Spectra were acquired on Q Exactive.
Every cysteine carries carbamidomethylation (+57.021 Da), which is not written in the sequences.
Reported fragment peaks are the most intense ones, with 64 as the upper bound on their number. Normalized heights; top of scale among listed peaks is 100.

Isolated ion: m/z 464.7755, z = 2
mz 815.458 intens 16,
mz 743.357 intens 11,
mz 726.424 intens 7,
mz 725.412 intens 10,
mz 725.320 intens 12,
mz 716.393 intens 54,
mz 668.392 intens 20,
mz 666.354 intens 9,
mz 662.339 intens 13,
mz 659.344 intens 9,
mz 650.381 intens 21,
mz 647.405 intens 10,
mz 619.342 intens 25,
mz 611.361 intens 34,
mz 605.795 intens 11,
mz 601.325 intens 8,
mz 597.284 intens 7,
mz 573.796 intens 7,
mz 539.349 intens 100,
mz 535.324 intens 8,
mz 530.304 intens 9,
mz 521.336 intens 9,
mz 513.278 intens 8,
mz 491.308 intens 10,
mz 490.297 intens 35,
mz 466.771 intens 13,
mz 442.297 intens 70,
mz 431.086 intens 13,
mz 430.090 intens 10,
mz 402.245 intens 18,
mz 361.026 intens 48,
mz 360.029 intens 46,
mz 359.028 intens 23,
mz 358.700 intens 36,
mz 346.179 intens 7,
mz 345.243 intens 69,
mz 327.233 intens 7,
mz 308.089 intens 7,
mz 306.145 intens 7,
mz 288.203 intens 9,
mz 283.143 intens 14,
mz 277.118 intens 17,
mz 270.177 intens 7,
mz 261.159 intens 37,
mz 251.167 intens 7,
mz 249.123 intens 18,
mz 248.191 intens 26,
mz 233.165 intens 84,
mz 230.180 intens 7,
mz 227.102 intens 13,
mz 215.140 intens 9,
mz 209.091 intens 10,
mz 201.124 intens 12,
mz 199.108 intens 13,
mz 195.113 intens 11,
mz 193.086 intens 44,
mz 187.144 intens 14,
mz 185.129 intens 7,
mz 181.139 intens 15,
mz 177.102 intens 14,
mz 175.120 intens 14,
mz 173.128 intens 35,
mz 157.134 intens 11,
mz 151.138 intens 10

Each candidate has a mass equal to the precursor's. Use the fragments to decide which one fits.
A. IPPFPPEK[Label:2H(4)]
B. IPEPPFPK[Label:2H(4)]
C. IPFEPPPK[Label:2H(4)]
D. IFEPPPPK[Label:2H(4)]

Option D: IFEPPPPK[Label:2H(4)].

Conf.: near certain, 99%
Peak annotations: {"y5": 539.349, "a2": 233.165, "y4": 442.297, "y3": 345.243, "b2": 261.159, "y2": 248.191, "y6-H2O": 650.381, "y6": 668.392, "y7": 815.458, "y1": 151.138, "y5++": 270.177, "y3-H2O": 327.233, "y2-H2O": 230.180}